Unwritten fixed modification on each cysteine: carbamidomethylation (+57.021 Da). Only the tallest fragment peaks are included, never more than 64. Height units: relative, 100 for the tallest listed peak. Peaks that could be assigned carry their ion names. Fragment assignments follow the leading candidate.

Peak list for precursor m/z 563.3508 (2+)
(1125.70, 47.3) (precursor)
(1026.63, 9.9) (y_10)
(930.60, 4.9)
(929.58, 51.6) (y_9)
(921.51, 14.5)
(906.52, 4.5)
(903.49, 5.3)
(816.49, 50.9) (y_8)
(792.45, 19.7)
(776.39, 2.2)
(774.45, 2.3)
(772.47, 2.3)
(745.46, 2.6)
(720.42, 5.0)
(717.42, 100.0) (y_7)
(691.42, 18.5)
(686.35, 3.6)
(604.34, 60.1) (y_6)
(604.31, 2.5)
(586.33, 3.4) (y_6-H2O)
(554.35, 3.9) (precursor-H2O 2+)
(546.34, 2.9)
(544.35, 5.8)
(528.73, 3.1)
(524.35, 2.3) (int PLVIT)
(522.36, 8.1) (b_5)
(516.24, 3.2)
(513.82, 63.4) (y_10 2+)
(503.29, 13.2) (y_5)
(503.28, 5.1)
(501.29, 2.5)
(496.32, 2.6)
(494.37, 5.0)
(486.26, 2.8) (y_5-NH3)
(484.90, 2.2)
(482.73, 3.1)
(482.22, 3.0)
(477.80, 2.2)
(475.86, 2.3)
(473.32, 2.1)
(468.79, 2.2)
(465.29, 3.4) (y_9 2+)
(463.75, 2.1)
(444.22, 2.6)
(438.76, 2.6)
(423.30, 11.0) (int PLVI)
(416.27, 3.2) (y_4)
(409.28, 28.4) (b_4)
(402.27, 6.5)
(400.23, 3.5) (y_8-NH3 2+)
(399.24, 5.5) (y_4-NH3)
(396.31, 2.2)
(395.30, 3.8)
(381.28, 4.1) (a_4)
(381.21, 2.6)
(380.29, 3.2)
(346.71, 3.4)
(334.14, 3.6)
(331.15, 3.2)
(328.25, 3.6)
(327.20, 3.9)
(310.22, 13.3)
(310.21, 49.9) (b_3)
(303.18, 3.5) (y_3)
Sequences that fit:
1. VPLVITSLGAR (prob. 99%)
Mass error: -4.2 ppm
Backbone bonds with an ion: 8 of 10
Neutral mass: 1124.687 Da
Order not fixed by the main ion series: G9-R11
Probably co-isolated: GFETFAALAAK, charge 2, m/z 563.30; its peaks: b_3 334.14, y_4 402.27, y_6 544.35, y_7 691.42, y_9 921.51

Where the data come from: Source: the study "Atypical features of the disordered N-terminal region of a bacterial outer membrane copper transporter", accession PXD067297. Sample from Caulobacter vibrioides NA1000. Recorded for this sample: strain: NA1000; medium: PYE. The protease here was trypsin. Source instrument: timsTOF Pro.